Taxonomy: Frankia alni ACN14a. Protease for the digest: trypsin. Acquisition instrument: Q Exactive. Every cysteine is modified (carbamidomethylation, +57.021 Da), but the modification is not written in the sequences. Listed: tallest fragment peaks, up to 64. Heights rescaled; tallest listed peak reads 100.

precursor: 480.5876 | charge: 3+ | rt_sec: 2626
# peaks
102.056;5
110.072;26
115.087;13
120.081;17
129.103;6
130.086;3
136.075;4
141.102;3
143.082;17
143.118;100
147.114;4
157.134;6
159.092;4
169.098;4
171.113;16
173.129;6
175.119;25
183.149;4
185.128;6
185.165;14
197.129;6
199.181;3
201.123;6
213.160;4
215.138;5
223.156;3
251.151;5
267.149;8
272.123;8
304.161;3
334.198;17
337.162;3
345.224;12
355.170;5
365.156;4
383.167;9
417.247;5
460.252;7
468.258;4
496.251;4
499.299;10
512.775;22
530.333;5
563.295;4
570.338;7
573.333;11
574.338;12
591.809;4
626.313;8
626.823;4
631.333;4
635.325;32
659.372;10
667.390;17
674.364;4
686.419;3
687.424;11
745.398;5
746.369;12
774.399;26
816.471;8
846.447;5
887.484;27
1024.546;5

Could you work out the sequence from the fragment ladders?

In neutral form, the 3+ precursor at m/z 480.5876 has a mass of 1438.741 Da.

y series, read from the C-terminus, starting from water plus a proton (19.018):
y1 175.119: +156.101 = R
y2 304.161: +129.042 = E
y3 417.247: +113.086 = L/I
y4 530.333: +113.086 = L/I
y5 659.372: +129.039 = E
y6 774.399: +115.027 = D
y7 887.484: +113.085 = L/I
y8 1024.546: +137.062 = H
From the final y ion to the whole peptide (MH+): 415.20 = a stretch of undetermined residues

Putting the steps together: [415.20 Da]HLDELLER. This is not a full sequence. Each L may be isoleucine.

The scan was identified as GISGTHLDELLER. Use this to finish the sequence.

415.20 = GISGT (calculated 415.207)
The peptide's calculated mass is 1438.742 Da.

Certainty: 99%
What each peak is: [(143.12, "a2"), (635.33, "y11^2+"), (887.48, "y7"), (774.40, "y6"), (110.07, "imm. H"), (175.12, "y1"), (512.78, "y8^2+"), (171.11, "b2"), (659.37, "y5"), (383.17, "SGTH internal"), (201.12, "IS internal"), (173.13, "IS-28 internal"), (102.06, "imm. E"), (251.15, "HL internal"), (530.33, "y4"), (417.25, "y3"), (1024.55, "y8"), (591.81, "y10^2+"), (563.30, "y9^2+"), (304.16, "y2"), (223.16, "HL-28 internal")]